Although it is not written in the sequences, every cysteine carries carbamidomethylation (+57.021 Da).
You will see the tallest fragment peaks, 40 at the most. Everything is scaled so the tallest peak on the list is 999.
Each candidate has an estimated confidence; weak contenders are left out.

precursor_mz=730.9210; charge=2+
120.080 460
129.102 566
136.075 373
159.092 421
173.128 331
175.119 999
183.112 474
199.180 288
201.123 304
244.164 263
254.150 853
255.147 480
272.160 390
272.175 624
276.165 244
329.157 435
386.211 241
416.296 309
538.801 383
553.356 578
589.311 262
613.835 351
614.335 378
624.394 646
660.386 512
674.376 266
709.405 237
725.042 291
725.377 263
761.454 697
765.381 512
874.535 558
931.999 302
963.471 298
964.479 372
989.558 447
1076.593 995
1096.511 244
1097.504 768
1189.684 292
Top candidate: LSALSDLHAHKLR [99%]
Modifications: none
Molecular formula: C64H109N21O18
Intensity explained: 50%
Cleavages seen: 11 of 12
Protein: Hemoglobin subunit alpha (HBA1, P69905)
Position in protein: 81-93
Neutral mass: 1459.827 Da
Peak assignments:
| m/z | ion |
|---|---|
| 175.119 | y(1) |
| 1076.593 | y(9) |
| 254.150 | b(3)-H2O |
| 761.454 | y(6) |
| 624.394 | y(5) |
| 553.356 | y(4) |
| 874.535 | y(7) |
| 183.112 | b(2)-H2O |
| 989.558 | y(8) |
| 272.160 | b(3) |
| 538.801 | y(9)^2 |
| 173.128 | a(2) |
| 416.296 | y(3) |
| 201.123 | b(2) |
| 1189.684 | y(10) |
| 674.376 | y(12)^2 |
| 244.164 | a(3) |

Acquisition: The sample material stems from Homo sapiens. Sample details: clinical group: histologically normal; time: fetal; material: ovary; extract: basic reversed-phase peptide fractionation; method: basic reversed-phase fractionation, LTQ Orbitrap Elite; fraction: 02. Precursor fragmentation: HCD.